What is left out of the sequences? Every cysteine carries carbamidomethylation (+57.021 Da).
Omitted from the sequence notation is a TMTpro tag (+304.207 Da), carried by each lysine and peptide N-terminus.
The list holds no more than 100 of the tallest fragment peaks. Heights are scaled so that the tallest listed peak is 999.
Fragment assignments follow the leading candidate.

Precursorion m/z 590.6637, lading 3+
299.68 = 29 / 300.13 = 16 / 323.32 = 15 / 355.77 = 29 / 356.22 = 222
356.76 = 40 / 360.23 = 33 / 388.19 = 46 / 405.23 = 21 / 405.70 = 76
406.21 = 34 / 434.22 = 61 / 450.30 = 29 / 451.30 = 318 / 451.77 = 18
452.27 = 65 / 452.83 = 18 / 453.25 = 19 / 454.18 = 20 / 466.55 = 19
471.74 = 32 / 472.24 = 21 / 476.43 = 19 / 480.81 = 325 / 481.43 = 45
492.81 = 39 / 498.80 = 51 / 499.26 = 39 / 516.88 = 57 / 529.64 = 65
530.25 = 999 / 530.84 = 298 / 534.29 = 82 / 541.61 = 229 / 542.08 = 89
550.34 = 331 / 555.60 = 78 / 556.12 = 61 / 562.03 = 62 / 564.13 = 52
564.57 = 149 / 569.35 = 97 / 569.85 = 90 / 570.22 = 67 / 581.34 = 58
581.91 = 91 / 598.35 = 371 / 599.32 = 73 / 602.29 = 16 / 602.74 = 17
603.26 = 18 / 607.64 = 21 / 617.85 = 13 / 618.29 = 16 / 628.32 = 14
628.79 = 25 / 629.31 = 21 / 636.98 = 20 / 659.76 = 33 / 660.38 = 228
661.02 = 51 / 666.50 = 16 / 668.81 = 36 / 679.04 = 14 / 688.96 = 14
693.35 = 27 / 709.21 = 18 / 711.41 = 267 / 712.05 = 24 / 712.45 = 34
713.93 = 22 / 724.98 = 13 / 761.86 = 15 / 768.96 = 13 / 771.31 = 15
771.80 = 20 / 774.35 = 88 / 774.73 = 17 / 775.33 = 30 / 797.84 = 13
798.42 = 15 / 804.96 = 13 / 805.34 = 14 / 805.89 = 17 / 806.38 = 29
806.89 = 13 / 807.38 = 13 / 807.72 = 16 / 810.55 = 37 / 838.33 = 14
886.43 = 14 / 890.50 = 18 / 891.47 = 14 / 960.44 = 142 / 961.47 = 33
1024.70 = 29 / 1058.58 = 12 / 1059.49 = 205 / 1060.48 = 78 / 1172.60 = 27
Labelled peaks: {"299.68": "y2++", "356.22": "y3++", "405.70": "y4++", "406.21": "a1", "451.30": "y1", "480.81": "b6++", "498.80": "y5++", "530.25": "b7++", "581.34": "y2-NH3", "598.35": "y2", "599.32": "y2 isotope", "668.81": "y9++", "693.35": "y3-H2O", "711.41": "y3", "774.35": "b5", "810.55": "y4", "960.44": "b6", "961.47": "b6 isotope", "1059.49": "b7", "1060.48": "b7 isotope", "1172.60": "b8"}
Proposed sequence: EPGGEWVIM[+15.9949]K, probability 0.99
Mods: oxidation on M9; Calculated monoisotopic mass: 1768.9679 Da; Precursor mass error: +0.8 ppm; Share of listed intensity explained: 50%; Bonds covered: 6 of 9; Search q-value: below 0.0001; From protein: Glyoxalase-like domain-containing protein (KY5_4735c, A0A291QE69); Protein positions: 131-140; Residues whose order the peaks leave open: P2-E5

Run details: Species sampled: Streptomyces formicae. Sample conditions: material: whole-cell biomass; medium: SFM agar; time: 5 days growth. Digestion enzyme: trypsin. MS instrument: Orbitrap Eclipse | fragmentation: CID. MS2 resolution: low (0.5 m/z tolerance).